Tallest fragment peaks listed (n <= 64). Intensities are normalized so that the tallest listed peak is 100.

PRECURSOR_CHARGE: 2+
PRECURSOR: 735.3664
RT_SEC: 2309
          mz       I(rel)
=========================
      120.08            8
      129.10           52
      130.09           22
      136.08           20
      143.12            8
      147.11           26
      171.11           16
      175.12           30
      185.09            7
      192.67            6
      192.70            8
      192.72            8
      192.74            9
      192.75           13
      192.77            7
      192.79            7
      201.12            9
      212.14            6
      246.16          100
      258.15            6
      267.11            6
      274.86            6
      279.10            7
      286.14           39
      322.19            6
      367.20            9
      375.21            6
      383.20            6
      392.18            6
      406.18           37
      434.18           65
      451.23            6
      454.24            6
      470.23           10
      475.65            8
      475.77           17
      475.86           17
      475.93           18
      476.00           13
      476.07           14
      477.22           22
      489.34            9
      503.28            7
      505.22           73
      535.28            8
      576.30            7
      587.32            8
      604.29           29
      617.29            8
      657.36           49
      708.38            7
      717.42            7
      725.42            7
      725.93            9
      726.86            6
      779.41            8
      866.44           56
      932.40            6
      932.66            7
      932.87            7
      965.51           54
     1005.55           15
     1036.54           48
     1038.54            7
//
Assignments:
* 175.12 = y1 +R
* 246.16 = y2 +A
* 708.38 = y6
* 779.41 = y7 +A
* 866.44 = y8 +S
* 965.51 = y9 +V
* 1036.54 = y10 +A
* 587.32 = y11 2+ +H
* 434.18 = b4
* 505.22 = b5 +A
* 604.29 = b6 +V
* 406.18 = a4
* 477.22 = a5
* 576.30 = a6
* 726.86 = prec-NH3 2+
* 143.12 = internal AV-CO
* 171.11 = internal AV
* 258.15 = internal AVS
* 136.08 = imm(Y)
Candidate: [Gln->pyro-Glu]-QGQHAVSAYLADAR, confident
Modified residues: cyclisation to pyroglutamate on the N-terminus
Intensity explained: 53%
Bonds covered: 8 of 13
Precursor neutral mass: 1468.718 Da

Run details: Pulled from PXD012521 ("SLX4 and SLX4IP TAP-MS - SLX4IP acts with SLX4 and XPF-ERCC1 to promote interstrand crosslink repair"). Taxon: Homo sapiens. The sample: strain: HEK293T; material: cells; treatment: untreated; extract: tandem affinity purification (streptavidin and S-protein beads). The peptides result from digestion with trypsin. Mass spectrometer: Q Exactive. Fragmentation method: HCD.